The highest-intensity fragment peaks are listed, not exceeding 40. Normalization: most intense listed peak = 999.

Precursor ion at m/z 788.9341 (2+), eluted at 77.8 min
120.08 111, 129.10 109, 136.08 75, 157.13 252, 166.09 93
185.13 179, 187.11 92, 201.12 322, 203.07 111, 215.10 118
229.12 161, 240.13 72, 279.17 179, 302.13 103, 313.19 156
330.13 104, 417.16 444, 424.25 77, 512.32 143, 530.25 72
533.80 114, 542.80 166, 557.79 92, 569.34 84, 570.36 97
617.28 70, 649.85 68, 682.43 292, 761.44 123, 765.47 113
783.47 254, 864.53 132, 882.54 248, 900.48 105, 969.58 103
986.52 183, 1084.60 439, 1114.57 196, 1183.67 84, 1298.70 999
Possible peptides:
1) ALQKAGLTVSDVDIF, firm, 99%
Modifications: none
Formula: C71H117N17O23
Precursor error: +1.8 ppm
Matched intensity: 83%
Bond coverage: 12 of 14
Source protein: 3-ketoacyl-CoA thiolase, peroxisomal (ACAA1, P09110)
Protein's organism: Homo sapiens
Precursor neutral mass: 1575.854 Da
Order not fixed by the main ion series: A1-L2, K4-A5
Labelled peaks:
120.08 111 (Imm-F), 129.10 109 (unassigned), 136.08 75 (unassigned), 157.13 252 (a2), 166.09 93 (y1)
185.13 179 (b2), 187.11 92 (VS internal), 201.12 322 (TV internal), 203.07 111 (SD internal), 215.10 118 (DV internal)
229.12 161 (DI internal), 240.13 72 (unassigned), 279.17 179 (y2), 302.13 103 (VSD internal), 313.19 156 (b3)
330.13 104 (DVD internal), 417.16 444 (SDVD internal), 424.25 77 (b4-NH3), 512.32 143 (b5), 530.25 72 (unassigned)
533.80 114 (b11-H2O++), 542.80 166 (b11++), 557.79 92 (unassigned), 569.34 84 (b6), 570.36 97 (unassigned)
617.28 70 (unassigned), 649.85 68 (b13++), 682.43 292 (b7), 761.44 123 (unassigned), 765.47 113 (b8-H2O)
783.47 254 (b8), 864.53 132 (b9-H2O), 882.54 248 (b9), 900.48 105 (unassigned), 969.58 103 (b10)
986.52 183 (unassigned), 1084.60 439 (b11), 1114.57 196 (unassigned), 1183.67 84 (b12), 1298.70 999 (b13)

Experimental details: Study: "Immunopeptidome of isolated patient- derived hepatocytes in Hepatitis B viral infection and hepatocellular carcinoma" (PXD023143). In terms of species, the sample is from Homo sapiens. Conditions of this sample: extract: HLA-I bound peptides (immunoprecipitation). The peptides were not produced by a protease digestion step. Recorded with HCD fragmentation (instrument: Orbitrap Fusion Lumos).